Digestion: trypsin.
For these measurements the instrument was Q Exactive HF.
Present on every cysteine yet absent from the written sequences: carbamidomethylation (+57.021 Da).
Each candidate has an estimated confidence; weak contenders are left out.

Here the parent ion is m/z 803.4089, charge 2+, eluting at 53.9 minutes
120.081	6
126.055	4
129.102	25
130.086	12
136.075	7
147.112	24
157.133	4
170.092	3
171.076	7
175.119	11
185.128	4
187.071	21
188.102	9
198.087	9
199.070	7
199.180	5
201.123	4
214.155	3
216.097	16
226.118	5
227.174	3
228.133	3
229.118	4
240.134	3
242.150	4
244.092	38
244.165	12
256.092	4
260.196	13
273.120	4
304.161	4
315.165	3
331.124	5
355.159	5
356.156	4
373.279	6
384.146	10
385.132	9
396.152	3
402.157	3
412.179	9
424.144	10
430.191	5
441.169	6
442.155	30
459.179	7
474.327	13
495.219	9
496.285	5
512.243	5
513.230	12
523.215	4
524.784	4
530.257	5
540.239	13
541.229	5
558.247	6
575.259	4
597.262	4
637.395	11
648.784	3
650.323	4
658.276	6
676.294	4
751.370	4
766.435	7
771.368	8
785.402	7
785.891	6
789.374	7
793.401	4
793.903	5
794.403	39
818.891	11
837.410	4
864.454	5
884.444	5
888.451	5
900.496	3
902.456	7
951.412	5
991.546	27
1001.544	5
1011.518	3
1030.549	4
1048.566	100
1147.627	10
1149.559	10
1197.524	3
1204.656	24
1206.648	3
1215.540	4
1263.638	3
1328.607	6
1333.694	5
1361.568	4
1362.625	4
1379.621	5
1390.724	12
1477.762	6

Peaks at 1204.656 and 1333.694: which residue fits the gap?
Gap 129.038: glutamate (E), residue mass 129.043.

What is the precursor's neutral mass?
Neutral mass: 1604.803 Da; formula: (m/z − 1.00728) × 2.

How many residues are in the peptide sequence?
The peptide has 15 residues.

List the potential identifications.
QSGEGVGPQEYTLIK
Reliability: very high

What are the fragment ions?
- 129.102: y1-18
- 130.086: y1-17
- 136.075: Imm-Y
- 147.112: y1
- 187.071: int GE
- 188.102: a2
- 198.087: b2-18
- 199.070: b2-17
- 199.180: int LI-28
- 216.097: b2
- 226.118: int PQ
- 227.174: int LI
- 244.092: int GEG
- 256.092: b3-17
- 260.196: y2
- 273.120: b3
- 331.124: int SGEG
- 355.159: int PQE
- 373.279: y3
- 384.146: b4-18
- 385.132: b4-17
- 402.157: b4
- 412.179: int GPQE
- 441.169: b5-18
- 442.155: b5-17
- 459.179: b5
- 474.327: y4
- 496.285: y8(2+)
- 524.784: y9(2+)
- 530.257: a6
- 540.239: b6-18
- 541.229: b6-17
- 558.247: b6
- 597.262: b7-18
- 637.395: y5
- 766.435: y6
- 794.403: parent-18(2+)
- 951.412: b10-18
- 991.546: y8
- 1030.549: y9-18
- 1048.566: y9
- 1147.627: y10
- 1204.656: y11
- 1215.540: b12-18
- 1328.607: b13-18
- 1333.694: y12
- 1390.724: y13
- 1477.762: y14

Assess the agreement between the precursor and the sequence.
We calculate m/z 803.4096, so the error is -0.8 ppm.

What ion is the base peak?
m/z: 1048.566 | Ion: y9 | Description: the last 9 residues (GPQEYTLIK), charge 1+

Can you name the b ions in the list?
b2, b3, b4, b5 and b6.